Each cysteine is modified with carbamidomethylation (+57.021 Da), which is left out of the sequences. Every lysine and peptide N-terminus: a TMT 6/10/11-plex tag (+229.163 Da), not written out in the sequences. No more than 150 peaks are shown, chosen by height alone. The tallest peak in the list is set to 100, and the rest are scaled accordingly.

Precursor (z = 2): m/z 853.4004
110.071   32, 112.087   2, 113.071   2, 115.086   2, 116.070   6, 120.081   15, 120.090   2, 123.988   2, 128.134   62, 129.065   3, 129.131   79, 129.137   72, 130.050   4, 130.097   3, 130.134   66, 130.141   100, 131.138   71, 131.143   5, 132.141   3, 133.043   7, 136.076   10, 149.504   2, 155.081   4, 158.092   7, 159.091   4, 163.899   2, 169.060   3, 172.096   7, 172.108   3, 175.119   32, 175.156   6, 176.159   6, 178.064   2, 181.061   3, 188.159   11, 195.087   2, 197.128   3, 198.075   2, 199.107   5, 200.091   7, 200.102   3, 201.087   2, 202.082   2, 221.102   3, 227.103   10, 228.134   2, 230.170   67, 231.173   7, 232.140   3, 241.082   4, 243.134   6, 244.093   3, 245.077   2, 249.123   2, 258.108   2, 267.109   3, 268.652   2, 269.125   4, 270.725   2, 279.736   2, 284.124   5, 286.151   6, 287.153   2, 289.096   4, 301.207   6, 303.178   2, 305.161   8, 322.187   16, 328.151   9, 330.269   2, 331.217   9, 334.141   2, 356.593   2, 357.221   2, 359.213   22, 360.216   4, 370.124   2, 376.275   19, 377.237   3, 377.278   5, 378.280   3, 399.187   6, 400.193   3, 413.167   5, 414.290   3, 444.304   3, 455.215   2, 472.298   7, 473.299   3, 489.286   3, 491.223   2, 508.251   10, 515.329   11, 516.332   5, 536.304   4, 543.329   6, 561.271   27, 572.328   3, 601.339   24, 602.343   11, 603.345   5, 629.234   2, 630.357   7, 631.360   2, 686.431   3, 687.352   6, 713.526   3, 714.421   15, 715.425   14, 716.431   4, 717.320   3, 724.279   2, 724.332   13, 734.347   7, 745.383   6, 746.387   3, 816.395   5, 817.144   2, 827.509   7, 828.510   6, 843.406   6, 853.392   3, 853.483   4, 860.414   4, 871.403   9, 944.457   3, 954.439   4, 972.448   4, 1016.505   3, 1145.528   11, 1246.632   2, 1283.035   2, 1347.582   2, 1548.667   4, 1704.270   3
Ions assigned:
mz,ion
175.119,y1 +R
322.187,y2 +F
508.251,y4 +GE
734.347,y6 +PQ(deam)
1145.528,y9 +YFT
1347.582,y11 +SD
359.213,b1 +E
561.271,b3 +SD
724.332,b4 +Y
871.403,b5 +F
972.448,b6 +T
158.092,y1-NH3
305.161,y2-NH3
491.223,y4-NH3
717.320,y6-NH3
954.439,b6-H2O
331.217,a1
843.406,a5
944.457,a6
284.124,internal-PQ(deam)G
328.151,internal-TPQ(deam)
334.141,internal-GEF
413.167,internal-PQ(deam)GE
112.087,R-NH3 immonium
120.081,F immonium
136.076,Y immonium
230.170,whole tag
128.134,reporter
129.131,reporter
129.137,reporter
130.134,reporter
130.141,reporter
131.138,reporter
131.143,reporter
132.141,reporter iso1
231.173,whole tag iso1
360.216,b1 iso1
Assignment: ESDYFTPQ(deam)GEFR [very strong, 98%]
Modified residues: deamidation on Q8 | Formula: C74[13C]4H109N16[15N]O26 | Precursor mass error: +1.7 ppm | Matched intensity: 63% | Bonds covered: 8 of 11 | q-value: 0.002 | Species: Homo sapiens

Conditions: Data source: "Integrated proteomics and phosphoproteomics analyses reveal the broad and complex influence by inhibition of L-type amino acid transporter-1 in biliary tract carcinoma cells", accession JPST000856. The material is from Homo sapiens. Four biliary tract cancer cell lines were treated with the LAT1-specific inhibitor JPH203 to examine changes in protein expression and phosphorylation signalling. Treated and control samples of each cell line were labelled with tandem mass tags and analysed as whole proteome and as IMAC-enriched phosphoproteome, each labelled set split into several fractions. Sample details: strain: KKU-213; material: biliary tract cancer cells; extract: whole proteome. Proteolysis: trypsin. Instrument of acquisition: Q Exactive.